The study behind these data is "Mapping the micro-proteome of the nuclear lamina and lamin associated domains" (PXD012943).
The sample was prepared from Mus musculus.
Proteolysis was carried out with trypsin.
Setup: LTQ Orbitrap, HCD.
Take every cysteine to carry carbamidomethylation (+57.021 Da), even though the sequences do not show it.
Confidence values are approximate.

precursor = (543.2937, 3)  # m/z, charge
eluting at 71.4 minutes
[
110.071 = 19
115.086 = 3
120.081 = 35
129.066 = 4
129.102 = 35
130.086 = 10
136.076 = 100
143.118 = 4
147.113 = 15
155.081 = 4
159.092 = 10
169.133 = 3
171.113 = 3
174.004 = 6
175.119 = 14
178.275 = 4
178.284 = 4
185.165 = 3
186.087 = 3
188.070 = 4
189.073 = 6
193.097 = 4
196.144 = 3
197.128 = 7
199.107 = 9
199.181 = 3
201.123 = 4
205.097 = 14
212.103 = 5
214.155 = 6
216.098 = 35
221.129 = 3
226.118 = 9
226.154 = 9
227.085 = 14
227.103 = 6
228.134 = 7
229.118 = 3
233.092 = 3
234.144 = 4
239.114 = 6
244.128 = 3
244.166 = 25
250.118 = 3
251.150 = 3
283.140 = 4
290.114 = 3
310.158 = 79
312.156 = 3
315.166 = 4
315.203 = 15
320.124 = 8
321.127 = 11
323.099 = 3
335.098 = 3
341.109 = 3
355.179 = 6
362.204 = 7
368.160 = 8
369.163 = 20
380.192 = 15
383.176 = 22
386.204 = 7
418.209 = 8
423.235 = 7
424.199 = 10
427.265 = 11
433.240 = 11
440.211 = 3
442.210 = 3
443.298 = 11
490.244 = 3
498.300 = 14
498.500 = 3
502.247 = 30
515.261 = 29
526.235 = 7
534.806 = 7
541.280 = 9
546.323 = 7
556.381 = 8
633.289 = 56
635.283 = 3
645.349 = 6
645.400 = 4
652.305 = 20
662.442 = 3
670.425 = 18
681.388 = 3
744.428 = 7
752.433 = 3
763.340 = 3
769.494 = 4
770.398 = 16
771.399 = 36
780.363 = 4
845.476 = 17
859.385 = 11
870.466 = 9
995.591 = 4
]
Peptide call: FK[Biotin]MPEVNIKAPK
Conf.: probable, 85%
Formula: C75H122N18O18S2
Precursor mass error: -2.0 ppm
Explained intensity: 28%
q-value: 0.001
Protein's organism: Mus musculus
Neutral mass: 1626.859 Da
Residues whose order the peaks leave open: F1-K2, P4-E5
Fragment assignments: [(120.081, "F immonium"), (129.102, "y1-H2O"), (130.086, "y1-NH3"), (147.113, "y1"), (226.154, "y2-H2O"), (244.166, "y2"), (315.203, "y3"), (427.265, "internal NIKA"), (440.211, "internal PEVN"), (443.298, "y4"), (498.300, "y9++"), (502.247, "b2"), (556.381, "y5"), (633.289, "b3"), (670.425, "y6"), (769.494, "y7"), (859.385, "b5"), (995.591, "y9")]